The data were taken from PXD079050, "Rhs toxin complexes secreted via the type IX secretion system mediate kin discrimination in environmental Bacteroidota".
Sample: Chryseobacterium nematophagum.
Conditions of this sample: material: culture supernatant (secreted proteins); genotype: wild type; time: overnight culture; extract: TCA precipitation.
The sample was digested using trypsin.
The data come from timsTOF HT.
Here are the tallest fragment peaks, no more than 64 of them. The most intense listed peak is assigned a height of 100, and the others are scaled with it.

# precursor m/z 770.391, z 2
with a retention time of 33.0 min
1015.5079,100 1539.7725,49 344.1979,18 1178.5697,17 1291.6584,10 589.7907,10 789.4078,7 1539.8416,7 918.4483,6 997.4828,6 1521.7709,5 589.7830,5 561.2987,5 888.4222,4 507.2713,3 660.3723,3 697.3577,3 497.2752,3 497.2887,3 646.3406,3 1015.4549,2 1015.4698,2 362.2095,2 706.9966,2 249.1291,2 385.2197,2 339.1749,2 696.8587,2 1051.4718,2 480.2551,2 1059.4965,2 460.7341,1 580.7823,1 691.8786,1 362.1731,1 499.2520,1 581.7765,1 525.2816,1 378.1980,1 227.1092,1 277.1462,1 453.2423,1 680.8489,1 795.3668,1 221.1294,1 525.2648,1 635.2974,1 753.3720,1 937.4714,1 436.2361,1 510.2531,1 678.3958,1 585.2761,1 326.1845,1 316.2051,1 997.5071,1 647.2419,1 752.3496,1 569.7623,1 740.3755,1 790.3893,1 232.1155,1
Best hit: FTIYPEEVEREK
ID confidence: confident
Lower-ranked matches: none
Elemental formula: C70H106N16O23; Calculated monoisotopic mass: 1538.7617 Da; Share of listed intensity explained: 76%; Bond coverage: 8 of 11; Observed mass: 1538.767 Da; Stretches of unproven order: E9-K12
Assignments: 1015.5079 y8 | 1539.7725 precursor | 344.1979 b3-H2O | 1178.5697 y9 | 1291.6584 y10 | 589.7907 y9++ | 789.4078 y6 | 918.4483 y7 | 997.4828 y8-H2O | 561.2987 y4 | 660.3723 y5 | 497.2752 a4 | 646.3406 y10++ | 362.2095 b3 | 385.2197 internal-VER | 696.8587 y11++ | 580.7823 y9-H2O++ | 499.2520 y8-H2O++ | 221.1294 a2 | 525.2648 b4